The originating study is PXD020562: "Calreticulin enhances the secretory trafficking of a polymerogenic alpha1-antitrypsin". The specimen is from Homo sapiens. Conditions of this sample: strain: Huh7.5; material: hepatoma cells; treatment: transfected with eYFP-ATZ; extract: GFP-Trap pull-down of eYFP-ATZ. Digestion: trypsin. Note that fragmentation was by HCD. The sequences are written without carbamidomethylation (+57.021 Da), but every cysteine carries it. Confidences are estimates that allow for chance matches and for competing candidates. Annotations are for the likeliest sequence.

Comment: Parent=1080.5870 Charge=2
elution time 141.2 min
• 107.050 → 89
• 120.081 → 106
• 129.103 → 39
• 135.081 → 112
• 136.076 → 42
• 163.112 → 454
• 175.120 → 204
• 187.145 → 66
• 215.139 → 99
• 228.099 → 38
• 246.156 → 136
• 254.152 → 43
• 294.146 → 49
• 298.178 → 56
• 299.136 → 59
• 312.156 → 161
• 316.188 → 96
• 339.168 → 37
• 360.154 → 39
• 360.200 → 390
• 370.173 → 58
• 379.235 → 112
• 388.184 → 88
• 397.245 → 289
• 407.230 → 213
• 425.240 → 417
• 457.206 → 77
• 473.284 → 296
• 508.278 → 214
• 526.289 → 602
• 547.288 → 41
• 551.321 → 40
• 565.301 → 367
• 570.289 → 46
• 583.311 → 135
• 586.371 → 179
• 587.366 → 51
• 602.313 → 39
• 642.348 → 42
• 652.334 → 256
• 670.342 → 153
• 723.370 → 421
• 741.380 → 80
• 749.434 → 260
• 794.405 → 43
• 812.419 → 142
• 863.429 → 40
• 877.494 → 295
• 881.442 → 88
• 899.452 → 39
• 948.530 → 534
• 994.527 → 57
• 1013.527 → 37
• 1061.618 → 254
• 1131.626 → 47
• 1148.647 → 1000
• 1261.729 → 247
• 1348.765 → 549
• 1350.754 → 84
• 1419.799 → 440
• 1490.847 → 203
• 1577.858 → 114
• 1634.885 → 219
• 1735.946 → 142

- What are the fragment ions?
  y1 at 175.120; y2 at 246.156; y3 at 360.200; y4 at 473.284; y5 at 586.371; y6 at 749.434; y7 at 877.494; y8 at 948.530; y9 at 1061.618; y10 at 1148.647; y11 at 1261.729; y12 at 1348.765; y13 at 1419.799; y14 at 1490.847; y15 at 1577.858; y16 at 1634.885; y17 at 1735.946; b3 at 312.156; b4 at 425.240; b5 at 526.289; b6 at 583.311; b7 at 670.342; b8 at 741.380; b9 at 812.419; b10 at 899.452; y10-NH3 at 1131.626; b3-H2O at 294.146; b4-H2O at 407.230; b5-H2O at 508.278; b6-H2O at 565.301; b7-H2O at 652.334; b8-H2O at 723.370; b9-H2O at 794.405; b10-H2O at 881.442; b11-H2O at 994.527; a4 at 397.245; a7 at 642.348; internal TI-CO at 187.145; internal TI at 215.139; internal TIT-H2O at 298.178; internal TIT at 316.188; imm Y at 136.076

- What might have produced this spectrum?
  (-17.03)-QVTITGSAASISLAQYLINAR
ID confidence: 0.99

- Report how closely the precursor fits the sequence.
  Theoretical m/z 1080.5866; mass error +0.4 ppm.

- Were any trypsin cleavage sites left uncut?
  No, none.

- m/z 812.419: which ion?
  m/z: 812.419 | Ion: b9 | Description: the first 9 residues (QVTITGSAA), charge 1+